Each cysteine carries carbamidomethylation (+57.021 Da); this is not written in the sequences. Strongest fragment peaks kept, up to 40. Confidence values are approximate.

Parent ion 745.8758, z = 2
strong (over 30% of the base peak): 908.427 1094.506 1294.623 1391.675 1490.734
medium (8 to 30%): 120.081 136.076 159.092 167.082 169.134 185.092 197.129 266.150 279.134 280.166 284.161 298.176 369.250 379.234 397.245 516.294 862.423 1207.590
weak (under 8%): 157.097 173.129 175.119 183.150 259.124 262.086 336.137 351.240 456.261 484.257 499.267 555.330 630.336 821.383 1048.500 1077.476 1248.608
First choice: VPSIWYS[+27.9949]NPPFR
Posterior probability: 85%
Formula: C72H99N17O18
Error: +1.1 ppm
Cleavages seen: 8 of 11
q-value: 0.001
Observed mass: 1489.737 Da
Residues whose order the peaks leave open: Y6-S7, P9-F11
Peak identities:
120.081: imm(F)
136.076: imm(Y)
157.097: int. PS-28
159.092: imm(W)
167.082: int. PS-18
169.134: a2
175.119: y1
185.092: int. PS
197.129: b2
266.150: b3-18
280.166: int. PSI-18
284.161: b3
298.176: int. PSI
369.250: a4
379.234: b4-18
397.245: b4
484.257: int. PSIW
499.267: y4-17
516.294: y4
630.336: y5
908.427: y7
1077.476: y8-17
1094.506: y8
1207.590: y9
1294.623: y10
1391.675: y11

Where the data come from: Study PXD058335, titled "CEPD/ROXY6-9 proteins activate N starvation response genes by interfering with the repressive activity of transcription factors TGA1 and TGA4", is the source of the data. Organism of origin: Arabidopsis thaliana. Proteolytic enzyme: trypsin. Acquisition was done on Q Exactive HF. The software merged each recognised isotope cluster into one peak at charge 1.